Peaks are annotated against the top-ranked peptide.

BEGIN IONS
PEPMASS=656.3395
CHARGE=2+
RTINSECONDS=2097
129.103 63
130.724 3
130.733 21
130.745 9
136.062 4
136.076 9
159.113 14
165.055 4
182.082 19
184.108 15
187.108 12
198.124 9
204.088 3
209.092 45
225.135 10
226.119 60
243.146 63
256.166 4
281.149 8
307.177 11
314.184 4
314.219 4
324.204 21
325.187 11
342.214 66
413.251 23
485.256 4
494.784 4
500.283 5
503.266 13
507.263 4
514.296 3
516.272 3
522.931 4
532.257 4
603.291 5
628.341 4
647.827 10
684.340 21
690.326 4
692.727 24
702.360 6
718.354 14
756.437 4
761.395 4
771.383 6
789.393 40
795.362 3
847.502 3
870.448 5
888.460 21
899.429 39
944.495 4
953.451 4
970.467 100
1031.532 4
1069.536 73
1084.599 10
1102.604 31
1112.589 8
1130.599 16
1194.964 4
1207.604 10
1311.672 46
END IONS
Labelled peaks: 182.08 [y1 +Y], 281.15 [y2 +V], 684.34 [y6], 899.43 [y8 +SQ], 970.47 [y9 +A], 1069.54 [y10 +V], 243.15 [b2 +NK], 342.21 [b3 +V], 413.25 [b4 +A], 500.28 [b5 +S], 628.34 [b6 +Q], 756.44 [b7 +K], 944.50 [b9 +GM], 1031.53 [b10 +S], 516.27 [b10++], 1130.60 [b11 +V], 225.14 [b2-H2O], 226.12 [b2-NH3], 324.20 [b3-H2O], 325.19 [b3-NH3], 507.26 [b10-H2O++], 1112.59 [b11-H2O], 314.22 [a3], 1102.60 [a11], 647.83 [precursor-NH3++], 1311.67 [precursor], 159.11 [internal SV-CO], 187.11 [internal SV], 314.18 [internal QKG], 136.08 [immonium Y]
Best hit: NKVASQKGMSVY - 99%
Chemical formula: C56H94N16O18S
Calculated mass: 1310.6653 Da
Precursor error: -0.6 ppm
Matched intensity: 64%
Bond coverage: 9 of 11
Protein: Calponin-3 (CNN3, Q15417)
Residues: 250-261
Measured neutral mass: 1310.664 Da
Residues the ladder does not order: N1-K2, G8-M9

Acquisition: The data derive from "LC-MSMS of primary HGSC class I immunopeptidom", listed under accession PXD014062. Source species: Homo sapiens. Peptides analyzed as is, no protease digest. Which instrument? Q Exactive HF.